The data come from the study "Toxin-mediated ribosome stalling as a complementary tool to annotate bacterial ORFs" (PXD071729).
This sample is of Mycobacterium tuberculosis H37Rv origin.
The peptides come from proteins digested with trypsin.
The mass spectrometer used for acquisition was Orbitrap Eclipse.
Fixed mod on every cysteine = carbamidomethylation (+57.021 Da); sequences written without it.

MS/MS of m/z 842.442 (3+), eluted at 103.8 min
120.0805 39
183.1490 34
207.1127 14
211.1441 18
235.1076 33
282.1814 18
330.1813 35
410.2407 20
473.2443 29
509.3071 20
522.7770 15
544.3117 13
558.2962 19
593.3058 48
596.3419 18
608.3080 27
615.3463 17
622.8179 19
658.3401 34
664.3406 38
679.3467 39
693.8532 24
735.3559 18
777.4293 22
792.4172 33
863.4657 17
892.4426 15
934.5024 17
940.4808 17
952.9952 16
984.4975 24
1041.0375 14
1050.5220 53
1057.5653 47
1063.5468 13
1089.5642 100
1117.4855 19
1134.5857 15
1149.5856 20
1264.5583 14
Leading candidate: FSIPLAQVSPHDVAEAAIAGM(+15.99)LSGK - 90%
Mods: oxidation on M21; Calculated monoisotopic mass: 2524.2996 Da; Explained intensity: 57%; Cleavages seen: 10 of 24; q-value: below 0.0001; Organism: Mycobacterium tuberculosis; Measured neutral mass: 2524.304 Da; Residues the ladder does not order: F1-S2, A6-V13, A17-I18, G20-K25
Ions assigned:
mz,ion
120.0805,imm. F
183.1490,int. IP-CO
207.1127,a2
211.1441,int. IP
235.1076,b2
282.1814,int. PLA
330.1813,b3-H2O
410.2407,int. PLAQ
509.3071,int. PLAQV
544.3117,y6-CH4SO
596.3419,int. PLAQVS
608.3080,y6
615.3463,y7-CH4SO
679.3467,y7
863.4657,y9
934.5024,y10
984.4975,y20^2
1041.0375,y21^2
1057.5653,y22-CH4SO^2
1063.5468,y11
1089.5642,y22^2
1134.5857,y12